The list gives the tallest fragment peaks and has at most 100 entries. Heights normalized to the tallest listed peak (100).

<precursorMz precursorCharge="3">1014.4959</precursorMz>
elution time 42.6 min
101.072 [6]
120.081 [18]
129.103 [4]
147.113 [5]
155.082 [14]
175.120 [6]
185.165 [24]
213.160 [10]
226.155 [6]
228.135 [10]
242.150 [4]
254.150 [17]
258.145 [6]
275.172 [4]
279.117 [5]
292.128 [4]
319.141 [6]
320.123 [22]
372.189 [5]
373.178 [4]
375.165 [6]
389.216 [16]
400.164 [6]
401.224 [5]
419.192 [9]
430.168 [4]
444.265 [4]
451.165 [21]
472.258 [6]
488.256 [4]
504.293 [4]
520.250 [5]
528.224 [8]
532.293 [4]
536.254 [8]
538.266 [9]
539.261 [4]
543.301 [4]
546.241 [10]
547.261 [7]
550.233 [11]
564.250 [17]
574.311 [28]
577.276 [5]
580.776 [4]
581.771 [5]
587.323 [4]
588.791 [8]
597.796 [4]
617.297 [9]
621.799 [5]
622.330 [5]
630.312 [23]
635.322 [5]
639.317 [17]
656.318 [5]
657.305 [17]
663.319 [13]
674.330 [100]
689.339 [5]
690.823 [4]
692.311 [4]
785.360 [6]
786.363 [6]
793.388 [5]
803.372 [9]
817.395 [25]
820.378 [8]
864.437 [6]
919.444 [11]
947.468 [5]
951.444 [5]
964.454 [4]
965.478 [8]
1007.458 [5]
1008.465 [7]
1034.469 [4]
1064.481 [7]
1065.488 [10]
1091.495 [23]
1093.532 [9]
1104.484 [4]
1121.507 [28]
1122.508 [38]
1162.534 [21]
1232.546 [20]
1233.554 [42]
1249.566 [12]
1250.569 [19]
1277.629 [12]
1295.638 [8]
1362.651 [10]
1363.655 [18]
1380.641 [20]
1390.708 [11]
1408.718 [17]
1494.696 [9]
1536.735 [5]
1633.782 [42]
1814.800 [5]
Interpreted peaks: 175.12 is y1+ +R, 574.31 is y4+ +HVY, 689.34 is y5+ +D, 820.38 is y6+ +M, 919.44 is y7+ +V, 1034.47 is y8+ +D, 1091.50 is y9+ +G, 546.24 is y9++, 1162.53 is y10+ +A, 581.77 is y10++, 1233.55 is y11+ +A, 617.30 is y11++, 1380.64 is y12+ +F, 690.82 is y12++, 1536.74 is y14+ +GV, 1633.78 is y15+ +P, 817.40 is y15++, 228.14 is b2+ +VQ, 372.19 is b4+ +SG, 622.33 is b6+ +IH, 793.39 is b8+ +GN, 864.44 is b9+ +A, 965.48 is b10+ +T, 1093.53 is b11+ +Q, 597.80 is b12++ +T, 1295.64 is b13+ +T, 1408.72 is b14+ +I, 1362.65 is y12-H2O+, 947.47 is b10-H2O+, 538.27 is b11-H2O++, 588.79 is b12-H2O++, 1277.63 is b13-H2O+, 639.32 is b13-H2O++, 1390.71 is b14-H2O+, 254.15 is int(PGV), 258.15 is int(SGI), 472.26 is int(PGVFA), 101.07 is Imm-Q, 120.08 is Imm-F
Candidates, best first: {"VQSGIHGNATQTTIPGVFAAGDVMDHVYR": 0.90}
PTMs: none | Elemental formula: C132H205N39O42S | Error: -5.5 ppm

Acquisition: The protease here was trypsin. The measurements were made on Q Exactive.